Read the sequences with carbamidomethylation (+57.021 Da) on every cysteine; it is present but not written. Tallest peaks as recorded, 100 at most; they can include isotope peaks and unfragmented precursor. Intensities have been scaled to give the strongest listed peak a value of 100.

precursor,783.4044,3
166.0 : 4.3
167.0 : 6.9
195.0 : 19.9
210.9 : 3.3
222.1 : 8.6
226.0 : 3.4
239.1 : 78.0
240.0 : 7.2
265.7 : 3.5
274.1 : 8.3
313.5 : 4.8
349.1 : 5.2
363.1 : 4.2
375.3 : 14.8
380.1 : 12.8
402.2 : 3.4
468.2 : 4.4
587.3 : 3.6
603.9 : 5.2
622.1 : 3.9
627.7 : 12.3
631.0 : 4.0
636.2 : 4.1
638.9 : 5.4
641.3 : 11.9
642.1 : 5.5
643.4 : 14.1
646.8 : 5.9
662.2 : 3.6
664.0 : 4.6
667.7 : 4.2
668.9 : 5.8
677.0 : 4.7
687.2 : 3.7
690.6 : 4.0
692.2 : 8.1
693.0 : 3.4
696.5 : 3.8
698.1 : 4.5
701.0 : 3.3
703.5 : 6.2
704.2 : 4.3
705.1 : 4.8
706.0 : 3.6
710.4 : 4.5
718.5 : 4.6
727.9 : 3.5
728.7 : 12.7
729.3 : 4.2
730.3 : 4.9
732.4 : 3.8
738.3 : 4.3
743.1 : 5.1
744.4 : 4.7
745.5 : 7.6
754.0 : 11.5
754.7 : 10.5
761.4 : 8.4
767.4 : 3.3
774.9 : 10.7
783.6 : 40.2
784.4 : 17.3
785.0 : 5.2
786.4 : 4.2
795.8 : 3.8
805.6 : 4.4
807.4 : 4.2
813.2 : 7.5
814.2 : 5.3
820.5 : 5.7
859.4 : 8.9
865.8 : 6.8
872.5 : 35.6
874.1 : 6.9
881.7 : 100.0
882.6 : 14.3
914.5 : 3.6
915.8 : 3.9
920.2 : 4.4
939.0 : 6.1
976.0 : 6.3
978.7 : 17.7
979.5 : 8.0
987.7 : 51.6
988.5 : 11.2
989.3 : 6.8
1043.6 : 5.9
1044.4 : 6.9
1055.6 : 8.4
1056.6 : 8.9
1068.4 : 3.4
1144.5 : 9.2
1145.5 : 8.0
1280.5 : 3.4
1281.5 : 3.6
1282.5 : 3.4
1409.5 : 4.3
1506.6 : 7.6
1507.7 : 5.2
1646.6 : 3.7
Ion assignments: 380.1 = y3 +PQK[Label:13C(6)15N(2)]; 703.5 = y6 +PPE; 1043.6 = y9 +SSR[Label:13C(6)15N(4)]; 1144.5 = y10 +T; 1281.5 = y11 +H; 641.3 = y11++; 1409.5 = y12 +Q; 754.0 = y13++ +P; 881.7 = y16++ +PGT; 939.0 = y17++ +D; 987.7 = y18++ +P; 1055.6 = y19++ +K[Label:13C(6)15N(2)]; 239.1 = b2 +TH; 375.3 = b3 +K[Label:13C(6)15N(2)]; 587.3 = b5 +PD; 978.7 = y18-H2O++; 222.1 = b2-NH3; 1145.5 = y10 M+1; 1282.5 = y11 M+1
ID: THK[Label:13C(6)15N(2)]PDPGTPQHTSSR[Label:13C(6)15N(4)]PPEPQK[Label:13C(6)15N(2)] (confident, 99%)
Mods: a heavy SILAC label on K3, a heavy SILAC label on R15 and a heavy SILAC label on K21 | Chemical formula: C81[13C]18H156N24[15N]8O33 | Calculated mass: 2347.1879 Da | Precursor error: +1.5 ppm | Matched intensity: 40% | Cleavages seen: 11 of 20 | From protein: Tight junction protein 2 (TJP2, Q9UDY2) | Location: 1124-1144 | Observed mass: 2347.191 Da | Stretches of unproven order: T1-H2, P6-T8, S13-R15, P16-E18, P19-K21

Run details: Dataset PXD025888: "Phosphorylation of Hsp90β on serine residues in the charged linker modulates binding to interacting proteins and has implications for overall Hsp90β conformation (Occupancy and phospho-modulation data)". Origin (species): Homo sapiens. Instrument for these spectra: Orbitrap Fusion. Low-resolution MS/MS; allow 0.5 m/z on fragment masses.